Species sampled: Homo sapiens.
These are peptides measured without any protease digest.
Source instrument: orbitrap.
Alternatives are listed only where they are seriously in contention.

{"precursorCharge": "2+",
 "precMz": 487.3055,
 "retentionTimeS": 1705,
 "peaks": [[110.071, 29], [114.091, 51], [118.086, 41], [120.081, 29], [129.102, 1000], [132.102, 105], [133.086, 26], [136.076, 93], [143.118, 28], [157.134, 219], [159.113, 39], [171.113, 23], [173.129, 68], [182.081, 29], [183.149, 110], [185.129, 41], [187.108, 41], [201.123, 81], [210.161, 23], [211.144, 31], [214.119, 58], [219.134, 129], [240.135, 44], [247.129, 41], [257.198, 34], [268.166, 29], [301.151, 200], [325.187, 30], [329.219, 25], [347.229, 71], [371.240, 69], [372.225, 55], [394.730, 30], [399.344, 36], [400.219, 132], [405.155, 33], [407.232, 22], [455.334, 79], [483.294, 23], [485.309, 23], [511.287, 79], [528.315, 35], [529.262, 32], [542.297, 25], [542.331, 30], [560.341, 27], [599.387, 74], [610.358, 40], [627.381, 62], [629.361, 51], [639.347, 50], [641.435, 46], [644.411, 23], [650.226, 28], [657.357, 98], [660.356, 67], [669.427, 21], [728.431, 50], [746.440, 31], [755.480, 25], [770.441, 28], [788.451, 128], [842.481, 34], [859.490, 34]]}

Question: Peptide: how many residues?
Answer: Length: 9 residues.

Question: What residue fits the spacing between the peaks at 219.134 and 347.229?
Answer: The two peaks differ by 128.095; this matches lysine (K), residue mass 128.095.

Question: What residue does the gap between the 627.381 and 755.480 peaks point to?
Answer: Taking the difference yields 128.099, in agreement with lysine (K), residue mass 128.095.

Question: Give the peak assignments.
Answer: 118.086 = y1 +V, 219.134 = y2 +T, 347.229 = y3 +K, 560.341 = y5 +NV, 746.440 = y7 +SV, 528.315 = b5, 627.381 = b6 +V, 755.480 = b7 +K, 201.123 = y2-H2O, 329.219 = y3-H2O, 542.331 = y5-H2O, 728.431 = y7-H2O, 210.161 = b2-H2O, 211.144 = b2-NH3, 511.287 = b5-NH3, 610.358 = b6-NH3, 599.387 = a6

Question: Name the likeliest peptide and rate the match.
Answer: KVSVNVKTV
How sure: 0.99